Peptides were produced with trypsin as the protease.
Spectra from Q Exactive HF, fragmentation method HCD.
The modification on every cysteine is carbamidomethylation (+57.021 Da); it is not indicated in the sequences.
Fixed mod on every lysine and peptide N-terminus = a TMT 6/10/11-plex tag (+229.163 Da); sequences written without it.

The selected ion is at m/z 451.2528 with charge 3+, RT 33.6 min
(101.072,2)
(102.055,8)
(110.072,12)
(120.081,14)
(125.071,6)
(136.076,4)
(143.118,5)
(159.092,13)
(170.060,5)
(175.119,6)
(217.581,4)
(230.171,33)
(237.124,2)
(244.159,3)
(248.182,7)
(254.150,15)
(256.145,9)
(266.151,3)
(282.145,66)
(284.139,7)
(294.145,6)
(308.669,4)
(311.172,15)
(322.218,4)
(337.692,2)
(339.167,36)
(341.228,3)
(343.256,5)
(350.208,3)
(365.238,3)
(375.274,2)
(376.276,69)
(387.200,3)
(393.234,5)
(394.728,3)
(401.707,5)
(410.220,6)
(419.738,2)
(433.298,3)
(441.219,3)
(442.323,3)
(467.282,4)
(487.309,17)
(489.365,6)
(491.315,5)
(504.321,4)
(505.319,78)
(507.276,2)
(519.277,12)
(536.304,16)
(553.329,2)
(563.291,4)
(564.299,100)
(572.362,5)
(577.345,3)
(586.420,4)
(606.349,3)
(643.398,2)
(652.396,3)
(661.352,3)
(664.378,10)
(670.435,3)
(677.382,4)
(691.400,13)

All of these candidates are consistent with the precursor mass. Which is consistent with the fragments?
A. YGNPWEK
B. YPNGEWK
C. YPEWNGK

Candidate A.

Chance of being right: 0.98
Fragment matches: immonium E 102.055, immonium Y 136.076, immonium W 159.092, cleaved tag 230.171, y2-H2O++ 244.159, internal PW-CO 256.145, internal PW 284.139, y3-NH3++ 337.692, a1+ 365.238, y1+ 376.276, b1+ 393.234, y4++ 394.728, y2-H2O+ 487.309, y2+ 505.319, a3+ 536.304, b3+ 564.299, b4+ 661.352, y3+ 691.400